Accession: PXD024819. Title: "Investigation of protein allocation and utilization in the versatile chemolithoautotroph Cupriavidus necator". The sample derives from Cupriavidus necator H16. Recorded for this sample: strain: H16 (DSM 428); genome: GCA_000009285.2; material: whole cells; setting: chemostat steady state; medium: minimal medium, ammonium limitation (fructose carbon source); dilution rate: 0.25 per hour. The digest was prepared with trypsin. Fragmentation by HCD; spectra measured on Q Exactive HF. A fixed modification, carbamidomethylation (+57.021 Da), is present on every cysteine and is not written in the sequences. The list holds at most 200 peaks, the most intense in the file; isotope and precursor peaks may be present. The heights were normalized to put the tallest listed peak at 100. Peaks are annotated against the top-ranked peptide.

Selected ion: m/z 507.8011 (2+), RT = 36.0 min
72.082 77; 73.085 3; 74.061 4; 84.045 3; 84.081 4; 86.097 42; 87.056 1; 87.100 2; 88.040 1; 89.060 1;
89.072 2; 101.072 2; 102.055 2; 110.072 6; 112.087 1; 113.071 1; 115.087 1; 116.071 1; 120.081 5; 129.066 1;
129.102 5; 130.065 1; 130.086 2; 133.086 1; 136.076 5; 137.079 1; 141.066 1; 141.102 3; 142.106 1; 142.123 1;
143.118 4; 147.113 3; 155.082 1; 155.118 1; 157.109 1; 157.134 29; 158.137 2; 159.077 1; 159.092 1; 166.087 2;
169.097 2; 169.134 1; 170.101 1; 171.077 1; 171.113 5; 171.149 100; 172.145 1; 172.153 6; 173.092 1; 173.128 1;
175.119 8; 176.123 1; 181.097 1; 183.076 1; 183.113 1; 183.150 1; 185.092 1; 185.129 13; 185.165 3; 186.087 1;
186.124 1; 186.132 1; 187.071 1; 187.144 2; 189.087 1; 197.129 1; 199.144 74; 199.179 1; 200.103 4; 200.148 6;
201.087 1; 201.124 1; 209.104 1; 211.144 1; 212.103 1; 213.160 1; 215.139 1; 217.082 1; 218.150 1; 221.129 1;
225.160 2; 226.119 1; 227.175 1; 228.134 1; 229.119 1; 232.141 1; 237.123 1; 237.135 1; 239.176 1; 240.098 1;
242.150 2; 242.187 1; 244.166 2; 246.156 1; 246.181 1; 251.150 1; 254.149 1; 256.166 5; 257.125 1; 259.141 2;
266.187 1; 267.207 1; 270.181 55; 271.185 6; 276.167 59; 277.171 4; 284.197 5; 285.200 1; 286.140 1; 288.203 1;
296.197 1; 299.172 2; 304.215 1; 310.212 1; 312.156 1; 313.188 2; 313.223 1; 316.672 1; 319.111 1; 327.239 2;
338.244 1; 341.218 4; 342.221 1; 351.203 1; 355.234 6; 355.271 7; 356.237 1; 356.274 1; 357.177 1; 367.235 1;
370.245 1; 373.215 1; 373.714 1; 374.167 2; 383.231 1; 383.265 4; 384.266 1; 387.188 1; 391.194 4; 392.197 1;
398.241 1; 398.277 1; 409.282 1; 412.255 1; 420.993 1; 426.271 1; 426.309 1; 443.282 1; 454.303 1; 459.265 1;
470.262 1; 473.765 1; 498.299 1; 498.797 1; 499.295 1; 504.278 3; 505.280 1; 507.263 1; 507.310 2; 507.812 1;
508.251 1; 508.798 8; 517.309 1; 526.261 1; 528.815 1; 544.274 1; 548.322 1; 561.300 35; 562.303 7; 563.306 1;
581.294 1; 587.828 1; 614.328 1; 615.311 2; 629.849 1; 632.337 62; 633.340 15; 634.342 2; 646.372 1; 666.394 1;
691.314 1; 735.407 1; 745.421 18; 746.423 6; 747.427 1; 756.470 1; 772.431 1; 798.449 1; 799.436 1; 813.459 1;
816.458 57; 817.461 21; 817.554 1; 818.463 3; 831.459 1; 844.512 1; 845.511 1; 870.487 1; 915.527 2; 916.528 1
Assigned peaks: y1 +R at 175.119 | y2 +T at 276.167 | y3 +D at 391.194 | y4 +I at 504.278 | y5 +G at 561.300 | y6 +A at 632.337 | y6²⁺ at 316.672 | y7 +I at 745.421 | y7²⁺ at 373.215 | y8 +A at 816.458 | y9 +V at 915.527 | b2 +VV at 199.144 | b3 +A at 270.181 | b4 +I at 383.265 | b5 +A at 454.303 | y1-H2O at 157.109 | y2-NH3 at 259.141 | y3-NH3 at 374.167 | y5-NH3 at 544.274 | y6-H2O at 614.328 | y6-NH3 at 615.311 | y8-H2O at 798.449 | y8-NH3 at 799.436 | a2 at 171.149 | a3 at 242.187 | a4 at 355.271 | a5 at 426.309 | internal AG-CO at 101.072 | internal AG at 129.066 | internal VA-CO at 143.118 | internal AI-CO at 157.134 | internal VA at 171.113 | internal AI at 185.129 | internal DT-CO at 189.087 | internal ID-CO at 201.124 | internal DT at 217.082 | internal ID at 229.119 | internal IAG at 242.150 | internal AIA at 256.166 | internal VAI at 284.197 | internal GID at 286.140 | internal AIAG at 313.188 | internal VAIA at 355.234 | internal AGID at 357.177 | internal GIDT at 387.188 | imm(V) at 72.082 | imm(T) at 74.061 | imm(L/I) at 86.097 | imm(D) at 88.040 | imm(R-NH3) at 112.087 | imm(V) M+1 at 73.085 | imm(L/I) M+1 at 87.100 | internal AI-CO M+1 at 158.137 | a2 M+1 at 172.153 | y1 M+1 at 176.123 | b2 M+1 at 200.148 | b3 M+1 at 271.185 | y2 M+1 at 277.171 | internal VAI M+1 at 285.200 | internal VAIA M+1 at 356.237 | a4 M+1 at 356.274 | y7²⁺ M+1 at 373.714 | b4 M+1 at 384.266 | y3 M+1 at 392.197 | y4 M+1 at 505.280 | y5 M+1 at 562.303 | y5 M+2 at 563.306 | y6 M+1 at 633.340 | y6 M+2 at 634.342 | y7 M+1 at 746.423 | y7 M+2 at 747.427 | y8 M+1 at 817.461 | y8 M+2 at 818.463 | y9 M+1 at 916.528
Peptide: VVAIAGIDTR
Reliability: 0.99
Explained intensity: 85%; From protein: Carbamoyl phosphate synthase small chain (carA, Q0K8X8); Protein's organism: Cupriavidus necator; Neutral mass: 1013.588 Da; Stretches of unproven order: none